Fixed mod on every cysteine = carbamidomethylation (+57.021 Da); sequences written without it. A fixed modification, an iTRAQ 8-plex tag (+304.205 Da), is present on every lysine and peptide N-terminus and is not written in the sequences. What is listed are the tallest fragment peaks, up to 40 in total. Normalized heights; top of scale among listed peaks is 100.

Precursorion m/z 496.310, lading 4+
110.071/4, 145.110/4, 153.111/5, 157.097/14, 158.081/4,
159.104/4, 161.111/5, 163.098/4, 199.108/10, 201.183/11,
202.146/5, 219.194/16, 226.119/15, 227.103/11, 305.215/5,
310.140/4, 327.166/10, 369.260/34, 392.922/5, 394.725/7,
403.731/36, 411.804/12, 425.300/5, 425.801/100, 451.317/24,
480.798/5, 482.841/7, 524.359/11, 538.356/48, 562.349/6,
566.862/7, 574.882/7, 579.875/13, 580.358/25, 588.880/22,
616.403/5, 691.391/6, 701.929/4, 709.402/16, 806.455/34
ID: KLPQTPEEK (99%)
Modified residues: only the fixed ones | Theoretical neutral mass: 1981.1976 Da | Share of listed intensity explained: 75% | Backbone bonds with an ion: 7 of 8 | Observed mass: 1981.211 Da
Fragment annotation:
- 451.317: y_1
- 580.358: y_2
- 709.402: y_3
- 806.455: y_4
- 403.731: y_4(2+)
- 369.260: b_1(2+)
- 425.801: b_2(2+)
- 538.356: b_4(2+)
- 588.880: b_5(2+)
- 701.929: b_7(2+)
- 562.349: y_2-18
- 691.391: y_3-18
- 394.725: y_4-18(2+)
- 579.875: b_5-18(2+)
- 199.108: internal TP
- 226.119: internal PQ
- 227.103: internal PE
- 327.166: internal PQT
- 305.215: cleaved tag

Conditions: Material from Phaeodactylum tricornutum was analysed. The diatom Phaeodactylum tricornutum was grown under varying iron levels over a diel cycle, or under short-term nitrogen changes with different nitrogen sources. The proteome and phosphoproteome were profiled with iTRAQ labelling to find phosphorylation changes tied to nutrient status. Conditions of this sample: material: cells; fraction: fraction 2. Acquisition was done on LTQ Orbitrap Velos.